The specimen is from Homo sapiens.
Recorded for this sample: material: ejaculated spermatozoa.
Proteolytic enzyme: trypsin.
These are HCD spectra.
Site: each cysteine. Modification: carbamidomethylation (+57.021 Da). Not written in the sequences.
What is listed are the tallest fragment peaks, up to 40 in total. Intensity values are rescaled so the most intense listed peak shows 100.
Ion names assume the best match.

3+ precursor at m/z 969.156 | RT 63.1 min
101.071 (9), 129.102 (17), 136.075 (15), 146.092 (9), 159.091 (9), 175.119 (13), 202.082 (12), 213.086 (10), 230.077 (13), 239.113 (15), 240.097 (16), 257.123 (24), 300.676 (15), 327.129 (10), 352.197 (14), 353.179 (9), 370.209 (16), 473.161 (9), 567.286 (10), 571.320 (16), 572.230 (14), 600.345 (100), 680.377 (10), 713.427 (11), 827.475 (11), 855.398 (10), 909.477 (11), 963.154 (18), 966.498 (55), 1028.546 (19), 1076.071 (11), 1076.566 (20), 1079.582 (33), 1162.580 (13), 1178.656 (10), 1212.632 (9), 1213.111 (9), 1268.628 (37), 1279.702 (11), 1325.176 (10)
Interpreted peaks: 175.119 y1 +R; 567.286 y5; 680.377 y6 +I; 909.477 y8 +TQ; 966.498 y9 +G; 1079.582 y10 +L; 1178.656 y11 +V; 1279.702 y12 +T; 1162.580 y21^2; 1268.628 y23^2 +PD; 1325.176 y24^2 +L; 257.123 b2 +QQ; 370.209 b3 +L; 239.113 b2-H2O; 240.097 b2-NH3; 352.197 b3-H2O; 353.179 b3-NH3; 855.398 b15-H2O^2; 101.071 a1; 963.154 precursor-H2O^3; 202.082 internal-DN-CO; 213.086 internal-PD; 230.077 internal-DN; 327.129 internal-PDN
Likeliest peptide: QQLPDNPERFDQSATVLGTQIFTSGR 90%
Elemental formula: C125H197N37O43
Monoisotopic mass: 2904.4366 Da
Share of listed intensity explained: 57%
Backbone bonds with an ion: 11 of 25
Organism: Homo sapiens
Neutral mass: 2904.446 Da
Order not fixed by the main ion series: P4-D5, N6-A14, T19-Q20, F22-G25